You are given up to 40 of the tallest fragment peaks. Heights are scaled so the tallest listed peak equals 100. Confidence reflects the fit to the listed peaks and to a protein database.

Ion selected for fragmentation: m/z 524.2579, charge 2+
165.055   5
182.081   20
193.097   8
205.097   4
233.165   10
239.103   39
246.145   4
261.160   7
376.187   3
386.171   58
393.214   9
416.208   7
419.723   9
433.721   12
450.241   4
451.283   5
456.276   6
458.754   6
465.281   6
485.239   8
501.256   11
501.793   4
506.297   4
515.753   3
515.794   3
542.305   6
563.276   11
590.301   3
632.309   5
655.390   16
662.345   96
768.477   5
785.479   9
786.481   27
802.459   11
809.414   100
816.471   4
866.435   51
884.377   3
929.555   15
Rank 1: ARGMFVFGY
Est. probability: 99%
Runners-up: none close
PTMs: none
Molecular formula: C50H70N12O11S
Monoisotopic mass: 1046.5008 Da
Error: +0.5 ppm
Share of listed intensity explained: 66%
Protein match: ER degradation-enhancing alpha-mannosidase-like protein 1 (EDEM1, Q92611)
Position in protein: 134-142
Organism: Homo sapiens
Marked peaks: y1 at 182.081, y2 at 239.103, y3 at 386.171, y4 at 485.239, y5 at 632.309, b4 at 416.208, b5 at 563.276, b6 at 662.345, b7 at 809.414, b8 at 866.435, b8^2 at 433.721, internal FG at 205.097

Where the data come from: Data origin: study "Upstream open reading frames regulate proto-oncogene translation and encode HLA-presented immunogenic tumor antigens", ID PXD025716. Organism of origin: Homo sapiens. There was no protease digestion in this experiment. The technique used to fragment the peptides was CID.